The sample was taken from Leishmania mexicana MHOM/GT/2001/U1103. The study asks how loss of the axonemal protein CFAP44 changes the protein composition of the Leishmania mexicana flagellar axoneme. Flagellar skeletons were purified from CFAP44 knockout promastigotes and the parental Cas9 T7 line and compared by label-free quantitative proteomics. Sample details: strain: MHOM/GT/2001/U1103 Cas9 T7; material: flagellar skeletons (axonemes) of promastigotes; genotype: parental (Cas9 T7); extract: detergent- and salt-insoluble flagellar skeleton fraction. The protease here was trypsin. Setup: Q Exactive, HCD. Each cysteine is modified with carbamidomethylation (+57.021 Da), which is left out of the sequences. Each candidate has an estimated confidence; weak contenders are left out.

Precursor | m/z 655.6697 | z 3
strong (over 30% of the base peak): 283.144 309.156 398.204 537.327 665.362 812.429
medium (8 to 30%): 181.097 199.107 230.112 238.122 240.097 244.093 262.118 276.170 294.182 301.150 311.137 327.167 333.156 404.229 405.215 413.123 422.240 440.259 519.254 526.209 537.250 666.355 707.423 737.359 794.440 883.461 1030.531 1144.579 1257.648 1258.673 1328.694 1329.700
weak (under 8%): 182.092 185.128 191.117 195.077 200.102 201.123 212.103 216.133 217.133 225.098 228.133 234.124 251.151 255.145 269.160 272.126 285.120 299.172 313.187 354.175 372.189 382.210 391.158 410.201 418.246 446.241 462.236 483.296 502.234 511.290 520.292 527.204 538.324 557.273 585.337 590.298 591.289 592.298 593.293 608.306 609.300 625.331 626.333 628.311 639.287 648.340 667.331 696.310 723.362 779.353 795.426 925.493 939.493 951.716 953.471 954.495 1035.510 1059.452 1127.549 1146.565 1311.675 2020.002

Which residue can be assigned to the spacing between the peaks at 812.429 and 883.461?
The match is alanine (A): gap 71.032, residue mass 71.037.

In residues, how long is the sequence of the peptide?
It has 16 residues.

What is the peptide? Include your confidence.
YFPTQALNFAFKDQFK
Confidence in the match: 0.99
Competing matches: none

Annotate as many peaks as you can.
- y2-H2O, 276.170
- a2, 283.144
- y2, 294.182
- internal ALN, 299.172
- internal TQA, 301.150
- internal PTQ-H2O, 309.156
- b2, 311.137
- internal QAL, 313.187
- internal PTQ, 327.167
- internal NFA, 333.156
- internal KDQ, 372.189
- internal DQF, 391.158
- y6-NH3++, 398.204
- y3-H2O, 404.229
- y3-NH3, 405.215
- y3, 422.240
- internal ALNF, 446.241
- internal AFKD, 462.236
- internal PTQAL, 511.290
- y4-H2O, 519.254
- internal PTQALN, 625.331
- y5-NH3, 648.340
- y5, 665.362
- y6, 812.429
- y7, 883.461
- y8, 1030.531
- y9-NH3, 1127.549
- y9, 1144.579
- y10, 1257.648
- y11-NH3, 1311.675
- y11, 1328.694
- y11 isotope, 1329.700

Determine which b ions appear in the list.
b2.

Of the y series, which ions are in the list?
y2, y3, y5, y6, y7, y8, y9, y10 and y11.

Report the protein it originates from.
ADP/ATP translocase (LMXM_19_0200, E9ARX1), residues 97 to 112 (other genes whose proteins hold it: 1).

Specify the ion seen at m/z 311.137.
The peak at m/z 311.137 belongs to b2, i.e. the first 2 residues (YF), charge 1+.